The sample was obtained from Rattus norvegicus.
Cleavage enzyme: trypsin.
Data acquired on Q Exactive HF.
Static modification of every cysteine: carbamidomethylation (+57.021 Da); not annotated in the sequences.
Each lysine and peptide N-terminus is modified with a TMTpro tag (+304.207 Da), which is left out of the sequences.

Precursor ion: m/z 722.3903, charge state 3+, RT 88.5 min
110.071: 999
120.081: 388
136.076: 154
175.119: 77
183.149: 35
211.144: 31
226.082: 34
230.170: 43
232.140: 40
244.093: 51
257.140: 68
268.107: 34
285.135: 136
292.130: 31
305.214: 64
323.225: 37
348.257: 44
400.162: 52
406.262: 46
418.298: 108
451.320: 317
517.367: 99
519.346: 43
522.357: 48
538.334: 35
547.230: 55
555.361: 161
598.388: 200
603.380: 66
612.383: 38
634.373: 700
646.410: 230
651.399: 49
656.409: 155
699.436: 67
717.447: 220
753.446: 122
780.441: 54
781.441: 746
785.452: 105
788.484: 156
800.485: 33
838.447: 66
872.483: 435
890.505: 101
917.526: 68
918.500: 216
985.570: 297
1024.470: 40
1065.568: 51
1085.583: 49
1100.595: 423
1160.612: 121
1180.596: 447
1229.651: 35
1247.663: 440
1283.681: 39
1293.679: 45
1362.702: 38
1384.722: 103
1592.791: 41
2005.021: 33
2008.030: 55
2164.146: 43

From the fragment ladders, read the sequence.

Given a precursor m/z of 722.3903 and a charge of 3+, the neutral mass equals 2164.149 Da.

y series, C-terminal end first, starting from the mass of water plus a proton (19.018):
y1 175.119: +156.101 = R
y2 232.140: +57.021 = G
y? 555.361: +323.221 = an unresolved gap
y? 656.409: +101.048 = T
y? 785.452: +129.043 = E
y? 872.483: +87.031 = S
y? 985.570: +113.087 = L/I
y? 1100.595: +115.025 = D
y? 1247.663: +147.068 = F
y? 1384.722: +137.059 = H
MH+ - last y ion: 780.43 = an unresolved gap

b series | from N-terminus | start H+ (1.007):
b1 406.262: +405.255 = T with the terminal +304.21
b2 519.346: +113.084 = L/I
b3 634.373: +115.027 = D
b4 781.441: +147.068 = F
b5 918.500: +137.059 = H
b6 1065.568: +147.068 = F
b7 1180.596: +115.028 = D
b8 1293.679: +113.083 = L/I

Putting the steps together: TLDFHFDLSET(323.221 Da)GR. This is not a full sequence. Any L could be I.

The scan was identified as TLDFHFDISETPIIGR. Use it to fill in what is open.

323.221 Da is PII, whose residues add up to 323.221.
The whole peptide comes to 2164.149 Da, against 2164.149 measured.

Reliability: high, 99%
What each peak is: Imm-H at 110.071, Imm-F at 120.081, y1 at 175.119, int PI-CO at 183.149, int PI at 211.144, y2 at 232.140, int FH-CO at 257.140, int FH at 285.135, whole tag at 305.214, int DFH at 400.162, b1 at 406.262, b2 at 519.346, y5-NH3 at 538.334, int DFHF at 547.230, y5 at 555.361, b3 at 634.373, y6 at 656.409, a4 at 753.446, b4 at 781.441, y7 at 785.452, y8 at 872.483, a5 at 890.505, b5 at 918.500, y9 at 985.570, b6 at 1065.568, y10 at 1100.595, b7 at 1180.596, y11-H2O at 1229.651, y11 at 1247.663, b8 at 1293.679, b9-H2O at 1362.702, y12 at 1384.722, b11-H2O at 1592.791